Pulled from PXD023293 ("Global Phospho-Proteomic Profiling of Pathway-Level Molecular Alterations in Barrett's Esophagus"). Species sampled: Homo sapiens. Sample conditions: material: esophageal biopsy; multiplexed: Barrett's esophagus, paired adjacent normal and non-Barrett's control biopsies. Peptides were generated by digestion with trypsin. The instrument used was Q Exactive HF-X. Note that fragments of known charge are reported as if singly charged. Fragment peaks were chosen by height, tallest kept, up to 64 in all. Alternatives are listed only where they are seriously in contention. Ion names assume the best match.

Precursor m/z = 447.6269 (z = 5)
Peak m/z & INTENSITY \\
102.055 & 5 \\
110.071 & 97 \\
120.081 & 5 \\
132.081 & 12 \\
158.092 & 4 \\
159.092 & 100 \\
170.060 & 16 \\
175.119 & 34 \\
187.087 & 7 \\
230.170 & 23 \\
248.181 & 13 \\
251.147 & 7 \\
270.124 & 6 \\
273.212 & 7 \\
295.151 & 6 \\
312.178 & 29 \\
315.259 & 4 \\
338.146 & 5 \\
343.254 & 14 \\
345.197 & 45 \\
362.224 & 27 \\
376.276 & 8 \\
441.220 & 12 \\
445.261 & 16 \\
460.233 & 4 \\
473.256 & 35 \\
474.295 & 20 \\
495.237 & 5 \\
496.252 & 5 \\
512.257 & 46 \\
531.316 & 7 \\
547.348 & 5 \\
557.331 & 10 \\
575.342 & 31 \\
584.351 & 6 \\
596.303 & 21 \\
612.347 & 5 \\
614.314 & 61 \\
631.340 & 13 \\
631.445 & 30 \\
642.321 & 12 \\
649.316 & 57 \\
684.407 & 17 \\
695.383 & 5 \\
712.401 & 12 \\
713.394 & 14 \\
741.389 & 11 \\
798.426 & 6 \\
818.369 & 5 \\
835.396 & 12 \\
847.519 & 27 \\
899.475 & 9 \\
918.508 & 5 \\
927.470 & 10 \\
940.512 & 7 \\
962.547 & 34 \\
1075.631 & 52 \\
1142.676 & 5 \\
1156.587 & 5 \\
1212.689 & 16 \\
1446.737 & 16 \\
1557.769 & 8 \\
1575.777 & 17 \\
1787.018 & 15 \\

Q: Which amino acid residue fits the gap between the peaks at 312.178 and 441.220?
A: Spacing 129.042 -> glutamate (E), residue mass 129.043.

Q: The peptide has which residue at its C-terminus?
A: R, that is, arginine.

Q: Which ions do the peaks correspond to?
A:
Imm-W	159.092
Imm-H	110.071
y5	649.316
y4	512.257
b1	345.197
b2	473.256
y1	175.119
y2	312.178
whole tag	230.170
y12	1575.777
y11	1446.737
a2	445.261
a3	631.340
y6	835.396
y3	441.220
y12-H2O	1557.769
y2-NH3	295.151
internal-HAE	338.146
Imm-E	102.055
y6-NH3	818.369
y1-NH3	158.092

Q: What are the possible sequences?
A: [+229.1629]-DQWEDRIQVWHAEHR
Posterior probability: 99%

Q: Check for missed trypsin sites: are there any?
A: Cleavage did not occur after R6; the total is 1.

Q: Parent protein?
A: Ezrin (EZR, P15311), residues 166 to 180.